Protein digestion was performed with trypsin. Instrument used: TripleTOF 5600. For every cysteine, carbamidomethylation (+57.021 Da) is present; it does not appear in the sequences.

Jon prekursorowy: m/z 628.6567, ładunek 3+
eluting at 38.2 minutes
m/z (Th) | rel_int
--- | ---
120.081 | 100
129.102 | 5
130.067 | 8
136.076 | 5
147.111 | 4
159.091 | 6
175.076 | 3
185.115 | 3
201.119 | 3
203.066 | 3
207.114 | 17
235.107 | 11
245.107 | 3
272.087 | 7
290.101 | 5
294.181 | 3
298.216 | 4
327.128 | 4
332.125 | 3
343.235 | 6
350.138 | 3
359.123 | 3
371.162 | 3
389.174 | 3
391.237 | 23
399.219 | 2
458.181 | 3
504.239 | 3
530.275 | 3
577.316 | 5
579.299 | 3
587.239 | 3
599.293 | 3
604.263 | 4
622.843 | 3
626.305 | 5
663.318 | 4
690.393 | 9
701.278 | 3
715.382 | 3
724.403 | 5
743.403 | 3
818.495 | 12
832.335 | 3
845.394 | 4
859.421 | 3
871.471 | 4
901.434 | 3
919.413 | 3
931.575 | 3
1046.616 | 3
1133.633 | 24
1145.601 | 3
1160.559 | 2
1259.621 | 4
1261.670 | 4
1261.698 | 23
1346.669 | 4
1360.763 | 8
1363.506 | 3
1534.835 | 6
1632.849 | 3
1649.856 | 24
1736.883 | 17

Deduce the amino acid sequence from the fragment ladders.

Neutral precursor mass: 1882.948 Da, from m/z 628.6567 at charge 3+.

Stepping through the y ions from the C-terminus, beginning from water plus a proton (19.018):
y1 147.111: +128.093 = K
y2 294.181: +147.070 = F
y3 391.237: +97.056 = P
y4 577.316: +186.079 = W
y5 690.393: +113.077 = L/I
y6 818.495: +128.102 = K
y7 931.575: +113.080 = L/I
y8 1046.616: +115.041 = D
y9 1133.633: +87.017 = S
y10 1261.698: +128.065 = Q
y11 1360.763: +99.065 = V
y13 1534.835: +174.072 = maybe S + S
y14 1649.856: +115.021 = D
y15 1736.883: +87.027 = S
The gap from the last y ion to the whole peptide (MH+) is 147.07, which corresponds to F

From a start of one proton (1.007), the b ions read from the N-terminal end:
b2 235.107: +234.100 = a gap that could be A + Y, or F + S, or H + P
b3 350.138: +115.031 = D

Putting the steps together: FSD(174.072 Da)VQSDLKLWPFK. This is not a full sequence. L is written for L/I.

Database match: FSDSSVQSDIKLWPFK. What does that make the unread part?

The gap of 174.072 is SS, calculated 174.064.
Whole peptide: calculated 1882.947 Da, measured 1882.948.

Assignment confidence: 99%
Explained peaks:
- y1, 147.111
- y2, 294.181
- y3, 391.237
- y4, 577.316
- y5, 690.393
- y6, 818.495
- y7, 931.575
- y8, 1046.616
- y9, 1133.633
- y10, 1261.698
- y11, 1360.763
- y12^2+, 724.403
- y13, 1534.835
- y14, 1649.856
- y15, 1736.883
- b2, 235.107
- b3, 350.138
- y1-H2O, 129.102
- y10-NH3^2+, 622.843
- y12-H2O^2+, 715.382
- y14-NH3, 1632.849
- b3-H2O, 332.125
- a2, 207.114
- internal-SD, 203.066
- internal-SDS-H2O, 272.087
- internal-SDS, 290.101
- immonium F, 120.081
- immonium W, 159.091